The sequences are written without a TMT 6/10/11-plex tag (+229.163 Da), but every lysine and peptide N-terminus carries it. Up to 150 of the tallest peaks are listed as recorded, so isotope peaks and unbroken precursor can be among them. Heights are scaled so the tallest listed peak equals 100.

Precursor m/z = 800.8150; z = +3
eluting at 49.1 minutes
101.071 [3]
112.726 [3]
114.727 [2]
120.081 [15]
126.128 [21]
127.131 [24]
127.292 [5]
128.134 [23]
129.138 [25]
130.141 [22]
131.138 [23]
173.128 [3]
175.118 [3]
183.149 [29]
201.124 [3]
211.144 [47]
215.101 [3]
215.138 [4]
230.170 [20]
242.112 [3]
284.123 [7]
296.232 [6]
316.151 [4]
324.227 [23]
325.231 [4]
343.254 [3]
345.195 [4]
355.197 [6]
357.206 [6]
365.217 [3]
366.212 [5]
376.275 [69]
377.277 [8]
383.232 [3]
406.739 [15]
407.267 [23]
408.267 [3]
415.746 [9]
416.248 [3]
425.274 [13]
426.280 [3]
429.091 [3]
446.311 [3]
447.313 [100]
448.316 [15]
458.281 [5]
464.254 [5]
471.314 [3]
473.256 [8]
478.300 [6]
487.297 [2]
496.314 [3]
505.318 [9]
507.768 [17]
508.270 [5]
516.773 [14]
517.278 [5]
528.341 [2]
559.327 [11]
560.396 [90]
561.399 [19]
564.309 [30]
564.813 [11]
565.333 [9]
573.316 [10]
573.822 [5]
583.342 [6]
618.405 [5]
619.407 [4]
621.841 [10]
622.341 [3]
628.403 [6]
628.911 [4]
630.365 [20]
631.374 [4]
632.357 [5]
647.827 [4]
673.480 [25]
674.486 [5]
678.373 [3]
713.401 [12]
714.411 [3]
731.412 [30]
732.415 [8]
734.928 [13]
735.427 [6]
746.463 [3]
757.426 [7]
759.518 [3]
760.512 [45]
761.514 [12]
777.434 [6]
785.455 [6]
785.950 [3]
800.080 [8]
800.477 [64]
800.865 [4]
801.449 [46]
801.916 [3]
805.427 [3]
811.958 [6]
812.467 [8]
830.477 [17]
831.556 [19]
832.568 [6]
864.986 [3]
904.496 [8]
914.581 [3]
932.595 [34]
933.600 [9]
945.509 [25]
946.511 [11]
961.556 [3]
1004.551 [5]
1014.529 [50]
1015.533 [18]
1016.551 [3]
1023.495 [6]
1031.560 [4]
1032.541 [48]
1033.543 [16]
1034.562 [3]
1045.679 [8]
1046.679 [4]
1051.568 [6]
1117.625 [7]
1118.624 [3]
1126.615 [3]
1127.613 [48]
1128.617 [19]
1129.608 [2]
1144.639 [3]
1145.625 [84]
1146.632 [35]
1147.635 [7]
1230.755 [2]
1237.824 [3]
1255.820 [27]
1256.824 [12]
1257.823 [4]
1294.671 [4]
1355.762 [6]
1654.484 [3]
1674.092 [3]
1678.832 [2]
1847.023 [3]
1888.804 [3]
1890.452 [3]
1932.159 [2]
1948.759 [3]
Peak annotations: 376.275 y1 +K, 447.313 y2 +A, 560.396 y3 +L, 673.480 y4 +I, 760.512 y5 +S, 831.556 y6 +A, 932.595 y7 +T, 1045.679 y8 +I, 1255.820 y10 +PL, 345.195 b1 +D, 458.281 b2 +I, 559.327 b3 +T, 630.365 b4 +A, 731.412 b5 +T, 830.477 b6 +V, 945.509 b7 +D, 1032.541 b8 +S, 1145.625 b9 +I, 1355.762 b11 +PL, 914.581 y7-H2O, 713.401 b5-H2O, 812.467 b6-H2O, 1014.529 b8-H2O, 1127.613 b9-H2O, 1004.551 a8, 1117.625 a9, 173.128 int(TV-CO), 183.149 int(IP-CO), 201.124 int(TV), 211.144 int(IP), 215.101 int(VD), 215.138 int(IT), 316.151 int(TVD), 324.227 int(IPL), 425.274 int(PLIT), 496.314 int(PLITA), 583.342 int(PLITAS), 230.170 whole tag, 126.128 reporter, 127.131 reporter, 128.134 reporter, 129.138 reporter, 130.141 reporter, 131.138 reporter, 325.231 int(IPL) M+1, 377.277 y1 M+1, 426.280 int(PLIT) M+1, 448.316 y2 M+1, 561.399 y3 M+1, 631.374 b4 M+1, 674.486 y4 M+1, 714.411 b5-H2O M+1, 732.415 b5 M+1, 761.514 y5 M+1, 933.600 y7 M+1, 946.511 b7 M+1, 1015.533 b8-H2O M+1, 1033.543 b8 M+1, 1046.679 y8 M+1, 1118.624 a9 M+1, 1128.617 b9-H2O M+1, 1146.632 b9 M+1, 1147.635 b9 M+2, 1256.824 y10 M+1, 1257.823 y10 M+2
Putative peptide: DITATVDSIPLITASILAK
P(correct): 0.90
Molecular formula: C103[13C]8H192N22[15N]2O33; Precursor error: -2.5 ppm; Observed mass: 2399.423 Da

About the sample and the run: The digestion used trypsin. These are HCD spectra.